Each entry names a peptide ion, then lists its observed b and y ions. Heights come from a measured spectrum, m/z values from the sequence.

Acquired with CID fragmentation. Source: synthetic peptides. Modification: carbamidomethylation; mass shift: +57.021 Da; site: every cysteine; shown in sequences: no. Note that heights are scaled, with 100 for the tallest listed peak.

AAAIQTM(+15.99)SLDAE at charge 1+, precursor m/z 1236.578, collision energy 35
556.309[1] (b6)
681.276[8] (y6)
703.344[16] (b7)
782.324[18] (y7)
790.376[11] (b8)
903.460[42] (b9)
910.382[19] (y8)
1018.487[96] (b10)
1023.466[16] (y9)
1089.525[100] (b11)
1094.503[9] (y10)
1165.541[1] (y11)

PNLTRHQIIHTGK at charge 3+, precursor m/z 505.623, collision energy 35
204.134[4] (y2)
212.103[24] (b2)
291.672[1] (b5 2+)
305.182[11] (y3)
325.187[8] (b3)
360.201[8] (b6 2+)
398.737[5] (y7 2+)
424.230[34] (b7 2+)
426.235[2] (b4)
442.241[10] (y4)
467.267[9] (y8 2+)
480.772[16] (b8 2+)
537.314[13] (b9 2+)
545.317[6] (y9 2+)
555.325[14] (y5)
582.336[6] (b5)
595.841[57] (y10 2+)
605.844[21] (b10 2+)
652.383[100] (y11 2+)
656.368[11] (b11 2+)
668.409[12] (y6)
684.878[42] (b12 2+)
709.405[90] (y12 2+)
719.395[12] (b6)
796.468[3] (y7)
933.526[2] (y8)
960.537[2] (b8)
1073.621[4] (b9)

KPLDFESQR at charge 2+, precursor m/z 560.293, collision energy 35
175.119[4] (y1)
226.155[12] (b2)
303.178[2] (y2)
339.239[6] (b3)
390.210[26] (y3)
391.177[4] (y6 2+)
447.719[2] (y7 2+)
454.266[30] (b4)
473.237[2] (b8 2+)
496.246[100] (y8 2+)
519.252[13] (y4)
601.334[4] (b5)
666.321[65] (y5)
730.377[16] (b6)
781.348[64] (y6)
817.409[3] (b7)
894.432[47] (y7)
945.468[6] (b8)
991.484[97] (y8)

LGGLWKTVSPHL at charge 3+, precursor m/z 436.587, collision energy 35
171.113[9] (b2)
227.126[2] (y4 2+)
228.134[4] (b3)
269.161[14] (y2)
276.661[1] (y5 2+)
327.184[4] (y6 2+)
328.200[4] (b6 2+)
341.218[6] (b4)
366.214[8] (y3)
378.724[12] (b7 2+)
391.232[6] (y7 2+)
428.258[11] (b8 2+)
453.246[26] (y4)
471.774[1] (b9 2+)
484.272[16] (y8 2+)
527.298[9] (b5)
540.814[7] (y9 2+)
552.314[7] (y5)
569.324[100] (y10 2+)
588.830[15] (b11 2+)
597.835[97] (y11 2+)
653.362[9] (y6)
655.393[9] (b6)
756.440[4] (b7)

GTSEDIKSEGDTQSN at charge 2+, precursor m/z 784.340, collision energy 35
220.093[2] (y2)
246.108[3] (b3)
348.151[8] (y3)
366.182[1] (b7 2+)
375.151[5] (b4)
449.199[11] (y4)
474.219[1] (b9 2+)
490.178[22] (b5)
502.730[1] (b10 2+)
539.754[1] (y10 2+)
560.244[4] (b11 2+)
564.226[5] (y5)
597.268[2] (y11 2+)
603.262[58] (b6)
610.768[8] (b12 2+)
621.247[33] (y6)
661.789[11] (y12 2+)
674.797[44] (b13 2+)
705.305[19] (y13 2+)
718.313[100] (b14 2+)
731.357[35] (b7)
750.290[13] (y7)
755.829[2] (y14 2+)
818.389[13] (b8)
837.322[37] (y8)
947.432[64] (b9)
965.417[66] (y9)
1004.453[15] (b10)
1078.501[27] (y10)
1119.480[44] (b11)
1193.528[14] (y11)
1220.528[22] (b12)
1322.571[2] (y12)
1348.586[37] (b13)
1435.618[2] (b14)